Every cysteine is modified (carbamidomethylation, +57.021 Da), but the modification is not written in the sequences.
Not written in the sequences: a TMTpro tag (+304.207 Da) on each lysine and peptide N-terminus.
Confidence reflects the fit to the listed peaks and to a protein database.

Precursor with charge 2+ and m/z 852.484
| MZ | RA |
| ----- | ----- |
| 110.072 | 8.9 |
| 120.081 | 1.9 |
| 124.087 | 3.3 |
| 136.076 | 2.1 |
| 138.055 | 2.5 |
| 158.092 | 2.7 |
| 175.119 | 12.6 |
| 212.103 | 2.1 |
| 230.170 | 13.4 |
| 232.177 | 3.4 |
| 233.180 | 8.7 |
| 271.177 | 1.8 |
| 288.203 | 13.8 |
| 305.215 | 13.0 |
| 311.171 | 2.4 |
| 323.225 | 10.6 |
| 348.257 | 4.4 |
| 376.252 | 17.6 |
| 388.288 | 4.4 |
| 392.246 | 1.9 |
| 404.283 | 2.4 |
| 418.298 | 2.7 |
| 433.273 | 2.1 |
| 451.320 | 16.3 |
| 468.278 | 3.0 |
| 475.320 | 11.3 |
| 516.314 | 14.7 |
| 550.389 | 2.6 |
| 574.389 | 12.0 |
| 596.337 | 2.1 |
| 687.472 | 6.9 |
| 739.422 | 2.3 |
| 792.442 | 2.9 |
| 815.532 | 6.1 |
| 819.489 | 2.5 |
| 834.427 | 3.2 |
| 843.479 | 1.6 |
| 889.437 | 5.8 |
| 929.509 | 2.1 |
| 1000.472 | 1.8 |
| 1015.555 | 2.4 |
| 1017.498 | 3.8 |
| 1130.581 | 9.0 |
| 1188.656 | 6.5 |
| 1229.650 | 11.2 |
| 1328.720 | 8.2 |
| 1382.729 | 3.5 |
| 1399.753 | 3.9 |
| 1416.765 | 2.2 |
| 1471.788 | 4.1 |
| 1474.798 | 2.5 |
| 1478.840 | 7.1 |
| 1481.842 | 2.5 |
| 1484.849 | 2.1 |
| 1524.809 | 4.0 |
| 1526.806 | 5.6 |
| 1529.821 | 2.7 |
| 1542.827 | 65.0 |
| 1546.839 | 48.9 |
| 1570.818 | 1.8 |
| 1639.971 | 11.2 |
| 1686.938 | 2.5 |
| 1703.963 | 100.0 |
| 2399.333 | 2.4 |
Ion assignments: y1-NH3 = 158.092; y1 = 175.119; y2-NH3 = 271.177; y2 = 288.203; intact tag = 305.215; a1 = 348.257; b1 = 376.252; b2 = 475.320; y4 = 516.314; b3 = 574.389; b4 = 687.472; b5 = 815.532; prec-H2O²⁺ = 843.479; y8 = 889.437; y9-NH3 = 1000.472; y9 = 1017.498; y10 = 1130.581; b9 = 1188.656; y11 = 1229.650; y12 = 1328.720; b11 = 1416.765; prec = 1703.963
Sequences that fit:
1. AVVLQGSNDVELR (confidence 99%)
Formula: C67[13C]7H127N19[15N]2O24 | Calculated monoisotopic mass: 1702.9538 Da | Explained intensity: 49% | Bonds covered: 8 of 12 | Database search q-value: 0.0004 | Protein: Collagen alpha-2(I) chain isoform X1 (COL1A2, A0A9F2Q3R5) | Protein positions: 1286-1298 | Measured neutral mass: 1702.953 Da | Order not shown by the fragments: G6-D9, V10-E11

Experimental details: The sample is from Python bivittatus. Protein digestion was performed with trypsin. Run on Q Exactive HF-X. Fragment peaks have been charge-reduced to 1+ wherever their charge could be determined.